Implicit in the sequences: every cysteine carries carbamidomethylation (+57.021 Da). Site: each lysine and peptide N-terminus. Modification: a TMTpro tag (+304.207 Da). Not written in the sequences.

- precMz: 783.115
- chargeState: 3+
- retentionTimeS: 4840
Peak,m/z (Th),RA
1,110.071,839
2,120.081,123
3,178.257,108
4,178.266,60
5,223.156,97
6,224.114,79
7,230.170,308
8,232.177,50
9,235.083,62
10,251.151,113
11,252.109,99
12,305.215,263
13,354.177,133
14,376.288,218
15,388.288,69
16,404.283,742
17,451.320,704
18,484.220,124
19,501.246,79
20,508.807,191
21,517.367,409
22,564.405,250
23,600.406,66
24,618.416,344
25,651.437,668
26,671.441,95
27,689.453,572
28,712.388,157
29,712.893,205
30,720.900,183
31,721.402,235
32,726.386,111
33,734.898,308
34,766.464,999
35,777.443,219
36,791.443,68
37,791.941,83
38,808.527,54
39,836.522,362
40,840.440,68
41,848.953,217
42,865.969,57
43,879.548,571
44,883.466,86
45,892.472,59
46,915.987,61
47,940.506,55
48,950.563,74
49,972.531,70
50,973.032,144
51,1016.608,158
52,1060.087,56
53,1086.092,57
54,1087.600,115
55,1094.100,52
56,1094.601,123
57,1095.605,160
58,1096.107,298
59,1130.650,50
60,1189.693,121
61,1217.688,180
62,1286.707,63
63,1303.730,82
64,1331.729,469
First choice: VITAFND[Dehydrated]GLNHLDSLK (highly likely)
Chemical formula: C94[13C]14H173N23[15N]4O30 | Cleavages seen: 13 of 15 | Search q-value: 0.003 | Precursor neutral mass: 2346.323 Da | Stretches of unproven order: D7-L9
Peak identities:
mz,ion
766.46,y4+
110.07,imm(H)
404.28,b1+
451.32,y1+
651.44,y3+
689.45,b4+
879.55,y5+
1331.73,b10+
517.37,b2+
836.52,b5+
618.42,b3+
734.90,b11++
305.22,cleaved tag
564.41,y2+
777.44,prec-NH3+++
376.29,a1+
848.95,b13++
508.81,y6++
1217.69,b9+
1016.61,y6+
973.03,y15++ isotope
120.08,imm(F)
1189.69,a9+
251.15,int. HL
726.39,b11-NH3++
252.11,int. NH
223.16,int. HL-CO
671.44,b4-H2O+
883.47,b14-H2O++
791.94,b12++ isotope
1303.73,a10+
224.11,int. NH-CO
950.56,b6+
972.53,y15++
840.44,b13-NH3++
791.44,b12++
600.41,b3-H2O+
915.99,y14++
892.47,b14++
940.51,b15-NH3++
808.53,a5+
1130.65,y7+

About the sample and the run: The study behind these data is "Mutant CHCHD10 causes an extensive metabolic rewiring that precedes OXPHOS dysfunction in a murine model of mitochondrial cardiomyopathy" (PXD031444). Source species: Mus musculus. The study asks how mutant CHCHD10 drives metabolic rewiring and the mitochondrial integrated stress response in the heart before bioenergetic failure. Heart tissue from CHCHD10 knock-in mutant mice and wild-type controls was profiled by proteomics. Sample details: material: heart. Digestion was done with trypsin. Spectra were recorded on Orbitrap Fusion Lumos using HCD fragmentation.